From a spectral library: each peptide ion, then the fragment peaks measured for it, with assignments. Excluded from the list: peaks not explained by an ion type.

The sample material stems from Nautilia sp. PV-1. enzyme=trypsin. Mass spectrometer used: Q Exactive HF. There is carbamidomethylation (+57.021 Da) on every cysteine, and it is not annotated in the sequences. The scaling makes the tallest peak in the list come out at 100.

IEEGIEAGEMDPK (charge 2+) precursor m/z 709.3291
102.055[6] [Imm-E]  129.102[6] [y1-H2O]  215.139[59] [a2]  226.154[10] [y2-H2O]  243.133[59] [b2]  244.165[100] [y2]
259.092[9] [internal EE]  282.144[7] [internal EGI-H2O]  300.155[7] [internal EGI]  316.113[9] [internal EEG]  411.186[9] [b4-H2O]  429.197[11] [b4]
490.233[7] [y4]  676.294[26] [y6]  747.329[40] [y7]  858.363[8] [y8-H2O]  876.376[44] [y8]  989.454[9] [y9]
1046.482[35] [y10]  1175.520[33] [y11]
ID confidence: near certain

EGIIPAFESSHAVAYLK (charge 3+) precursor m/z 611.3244
120.081[46] [Imm-F]  129.102[46] [y1-H2O]  130.086[32] [y1-NH3]  136.076[77] [Imm-Y]  147.113[69] [y1]  187.071[50] [b2]
260.196[28] [y2]  300.155[51] [b3]  445.206[26] [internal PAFE]  626.319[51] [y11^2+]  661.840[37] [y12^2+]  710.365[100] [y13^2+]
975.523[31] [y9]  1104.566[25] [y10]  1251.623[21] [y11]
ID confidence: near certain

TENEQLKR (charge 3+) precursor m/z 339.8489
101.071[44] [Imm-Q]  102.055[44] [Imm-E]  175.119[100] [y1]  203.102[78] [a2]  264.168[26] [y4-NH3^2+]  303.213[67] [y2]
328.197[46] [y5-H2O^2+]  385.711[19] [y6-NH3^2+]  394.225[53] [y6^2+]  416.297[65] [y3]  449.739[50] [y7-H2O^2+]  458.746[26] [y7^2+]
527.330[21] [y4-NH3]  544.355[65] [y4]  673.398[27] [y5]
ID confidence: near certain